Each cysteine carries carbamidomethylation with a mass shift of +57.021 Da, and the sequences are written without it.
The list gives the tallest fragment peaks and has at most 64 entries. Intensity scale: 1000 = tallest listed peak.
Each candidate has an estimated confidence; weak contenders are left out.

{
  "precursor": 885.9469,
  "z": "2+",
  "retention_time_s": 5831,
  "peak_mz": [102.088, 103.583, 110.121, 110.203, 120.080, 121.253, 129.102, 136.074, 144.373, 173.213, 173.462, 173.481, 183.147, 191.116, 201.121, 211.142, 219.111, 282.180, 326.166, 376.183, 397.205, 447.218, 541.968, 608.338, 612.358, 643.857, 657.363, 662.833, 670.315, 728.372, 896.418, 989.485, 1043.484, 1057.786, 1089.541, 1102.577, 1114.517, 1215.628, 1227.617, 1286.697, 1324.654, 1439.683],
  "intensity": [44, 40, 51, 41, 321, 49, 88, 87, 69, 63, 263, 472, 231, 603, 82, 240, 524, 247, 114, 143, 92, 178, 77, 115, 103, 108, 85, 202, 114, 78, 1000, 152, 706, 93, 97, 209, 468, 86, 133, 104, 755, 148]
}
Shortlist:
#1 AFLDPLAFPEQYGFR, probability 0.99
Molecular formula: C86H119N19O22
Theoretical neutral mass: 1769.8777 Da
Precursor error: +0.9 ppm
Share of listed intensity explained: 72%
Precursor neutral mass: 1769.879 Da
Residues whose order the peaks leave open: A1-F2, P9-E10, Q11-R15
Assignments: 120.080 Imm-F, 136.074 Imm-Y, 183.147 internal PL-CO, 191.116 a2, 211.142 internal PL, 219.111 b2, 282.180 internal PLA, 326.166 internal LDP, 376.183 internal FLD, 397.205 internal DPLA, 447.218 b4, 657.363 b6, 662.833 y11++, 670.315 y5, 896.418 y7, 1043.484 y8, 1114.517 y9, 1227.617 y10, 1324.654 y11, 1439.683 y12

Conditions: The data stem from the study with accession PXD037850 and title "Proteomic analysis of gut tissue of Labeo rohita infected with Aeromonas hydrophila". The origin of the sample is Labeo rohita. Conditions of this sample: material: intestine tissue; treatment: vehicle (PBS injection); time: 48 hours post infection. The digest was prepared with trypsin. Fragmentation: HCD; instrument: Orbitrap Fusion.